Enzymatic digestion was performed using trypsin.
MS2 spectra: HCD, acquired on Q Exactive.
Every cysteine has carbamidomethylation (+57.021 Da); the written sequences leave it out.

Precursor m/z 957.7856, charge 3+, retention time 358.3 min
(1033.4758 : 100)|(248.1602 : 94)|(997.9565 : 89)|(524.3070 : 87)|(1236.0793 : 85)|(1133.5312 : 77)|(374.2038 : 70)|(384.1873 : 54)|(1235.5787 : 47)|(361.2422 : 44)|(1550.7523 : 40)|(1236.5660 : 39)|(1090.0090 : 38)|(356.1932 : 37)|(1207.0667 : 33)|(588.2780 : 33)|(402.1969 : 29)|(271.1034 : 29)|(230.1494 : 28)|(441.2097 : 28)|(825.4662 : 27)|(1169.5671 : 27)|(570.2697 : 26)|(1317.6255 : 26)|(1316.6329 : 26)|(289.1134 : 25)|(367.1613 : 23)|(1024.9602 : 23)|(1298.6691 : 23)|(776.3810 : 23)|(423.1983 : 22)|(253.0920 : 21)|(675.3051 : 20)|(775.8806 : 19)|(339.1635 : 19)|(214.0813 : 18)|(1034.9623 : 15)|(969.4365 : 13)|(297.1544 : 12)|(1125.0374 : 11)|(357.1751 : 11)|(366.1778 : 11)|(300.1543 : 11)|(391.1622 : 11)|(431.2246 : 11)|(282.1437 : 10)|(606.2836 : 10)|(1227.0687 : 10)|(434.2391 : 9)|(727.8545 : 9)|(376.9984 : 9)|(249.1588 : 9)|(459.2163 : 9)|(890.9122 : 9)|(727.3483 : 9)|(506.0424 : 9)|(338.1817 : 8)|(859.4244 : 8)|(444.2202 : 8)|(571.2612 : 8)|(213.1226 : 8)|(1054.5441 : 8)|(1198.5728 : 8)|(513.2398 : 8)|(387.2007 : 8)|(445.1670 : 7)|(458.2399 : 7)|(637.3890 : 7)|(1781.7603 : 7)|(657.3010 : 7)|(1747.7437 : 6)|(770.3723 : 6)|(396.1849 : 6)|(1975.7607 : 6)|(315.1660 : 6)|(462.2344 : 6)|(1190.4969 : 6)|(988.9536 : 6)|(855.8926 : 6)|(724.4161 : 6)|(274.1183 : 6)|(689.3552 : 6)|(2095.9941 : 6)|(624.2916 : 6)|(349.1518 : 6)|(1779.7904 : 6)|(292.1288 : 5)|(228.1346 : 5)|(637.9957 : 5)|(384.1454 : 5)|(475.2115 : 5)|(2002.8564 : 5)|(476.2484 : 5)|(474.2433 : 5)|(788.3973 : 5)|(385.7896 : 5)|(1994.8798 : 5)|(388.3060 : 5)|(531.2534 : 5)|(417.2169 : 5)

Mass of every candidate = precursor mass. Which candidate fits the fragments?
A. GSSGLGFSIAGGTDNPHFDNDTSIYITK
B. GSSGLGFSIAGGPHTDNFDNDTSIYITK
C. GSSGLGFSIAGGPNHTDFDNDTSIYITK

Candidate A: GSSGLGFSIAGGTDNPHFDNDTSIYITK. Counting the matched b and y ions gives 25 for A, 21 for B and 21 for C.

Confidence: very high
Fragment matches: b3-H2O at 214.0813, int(GLG) at 228.1346, y2-H2O at 230.1494, y2 at 248.1602, b4-H2O at 271.1034, int(GFS-H2O) at 274.1183, b4 at 289.1134, int(GFS) at 292.1288, int(SGLG) at 315.1660, y3 at 361.2422, a5 at 374.2038, b5-H2O at 384.1873, b5 at 402.1969, a6 at 431.2246, b6-H2O at 441.2097, b6 at 459.2163, y8-NH3++ at 462.2344, y4 at 524.3070, b7-H2O at 588.2780, b7 at 606.2836, y5 at 637.3890, b8-H2O at 675.3051, y6 at 724.4161, y12++ at 727.3483, y12++ isotope at 727.8545, y13++ at 775.8806, y13++ isotope at 776.3810, b9-H2O at 788.3973, y7 at 825.4662, b10-H2O at 859.4244, y17++ at 969.4365, y18-H2O++ at 988.9536, y18++ at 997.9565, y19-NH3++ at 1024.9602, y19++ at 1033.4758, y9 at 1054.5441, y20++ at 1090.0090, y21++ at 1133.5312, y10 at 1169.5671, y22++ at 1207.0667, y23-NH3++ at 1227.0687, y23++ at 1235.5787, y23++ isotope at 1236.0793, y11 at 1316.6329, y11 isotope at 1317.6255, y13 at 1550.7523, y15 at 1779.7904, y18 at 1994.8798